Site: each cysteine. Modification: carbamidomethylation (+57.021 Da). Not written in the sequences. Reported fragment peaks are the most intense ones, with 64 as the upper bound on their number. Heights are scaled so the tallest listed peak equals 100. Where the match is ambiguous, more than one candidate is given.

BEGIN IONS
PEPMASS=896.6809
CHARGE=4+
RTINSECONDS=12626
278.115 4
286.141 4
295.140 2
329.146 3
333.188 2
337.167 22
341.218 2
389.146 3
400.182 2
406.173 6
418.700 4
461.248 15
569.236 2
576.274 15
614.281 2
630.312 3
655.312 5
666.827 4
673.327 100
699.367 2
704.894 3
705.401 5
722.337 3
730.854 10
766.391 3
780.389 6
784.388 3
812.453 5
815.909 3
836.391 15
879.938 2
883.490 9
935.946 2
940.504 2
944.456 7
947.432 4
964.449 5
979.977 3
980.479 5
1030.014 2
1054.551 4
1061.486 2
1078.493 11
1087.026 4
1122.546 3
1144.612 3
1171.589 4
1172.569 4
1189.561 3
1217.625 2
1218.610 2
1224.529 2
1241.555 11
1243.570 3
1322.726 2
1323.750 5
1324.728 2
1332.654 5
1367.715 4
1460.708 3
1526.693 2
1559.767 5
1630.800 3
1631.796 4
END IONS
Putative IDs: no confident match

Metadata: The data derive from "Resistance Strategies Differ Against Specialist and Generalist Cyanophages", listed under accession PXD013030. Sample details: organism: Synechococcus; treatment: cyanophage infection. The sample was digested using trypsin. Spectra were acquired by HCD fragmentation; the instrument was Q Exactive.